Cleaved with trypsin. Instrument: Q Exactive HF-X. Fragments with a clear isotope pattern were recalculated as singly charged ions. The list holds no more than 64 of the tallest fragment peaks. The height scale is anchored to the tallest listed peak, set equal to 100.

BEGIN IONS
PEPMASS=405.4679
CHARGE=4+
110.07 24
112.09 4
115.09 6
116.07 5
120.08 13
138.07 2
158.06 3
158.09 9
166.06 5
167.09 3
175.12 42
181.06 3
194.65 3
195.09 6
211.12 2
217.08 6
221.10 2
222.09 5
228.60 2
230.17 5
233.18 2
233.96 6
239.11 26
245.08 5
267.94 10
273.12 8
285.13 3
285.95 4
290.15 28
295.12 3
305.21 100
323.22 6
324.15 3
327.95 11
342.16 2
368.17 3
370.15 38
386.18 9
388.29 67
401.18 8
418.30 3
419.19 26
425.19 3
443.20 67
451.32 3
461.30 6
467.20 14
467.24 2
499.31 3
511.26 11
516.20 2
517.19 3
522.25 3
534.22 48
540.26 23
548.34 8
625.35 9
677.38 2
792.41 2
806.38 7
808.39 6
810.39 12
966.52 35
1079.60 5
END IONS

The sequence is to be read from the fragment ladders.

The precursor is at m/z 405.4679, its charge is 4+, and its neutral mass is 1617.842 Da.

y ladder, starting at 19.018 for water plus a proton, read from the C-terminus:
y1 175.12: +156.10 = R
y2 290.15: +115.03 = D
y3 419.19: +129.04 = E
y4 534.22: +115.03 = D
y5 966.52: +432.30 = K(+304.21)
y6 1079.60: +113.08 = L/I
The last y ion falls 539.25 short of MH+, which corresponds to residues not identified by this step

From a start of one proton (1.007), the b ions read from the N-terminal end:
b2 239.11: +238.10 = a gap consistent with H + T
b3 386.18: +147.07 = F
b4 443.20: +57.02 = G
b5 540.26: +97.06 = P

So far the sequence reads (238.10 Da)FGPLK[+304.2071]DEDR, with masses in place of the unread parts. L stands for leucine or isoleucine, which have the same mass.

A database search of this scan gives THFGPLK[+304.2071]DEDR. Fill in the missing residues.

238.10 Da is TH, whose residues add up to 238.107.
Peptide mass: 1617.844 Da (calculated).

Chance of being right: 99%
Ion assignments:
305.21 intact tag
443.20 b4
534.22 y4
175.12 y1
966.52 y5
290.15 y2
419.19 y3
239.11 b2
110.07 imm. H
540.26 b5
120.08 imm. F
158.09 y1-17
386.18 b3
548.34 internal K[+304.2071]D
273.12 y2-17
401.18 y3-18
217.08 internal DE-28
1079.60 y6
245.08 internal DE
112.09 imm. R-17
425.19 b4-18
522.25 b5-18
285.13 internal HF
517.19 y4-17
368.17 b3-18
342.16 internal HFG
792.41 internal K[+304.2071]DED
221.10 b2-18
677.38 internal K[+304.2071]DE
516.20 y4-18
211.12 a2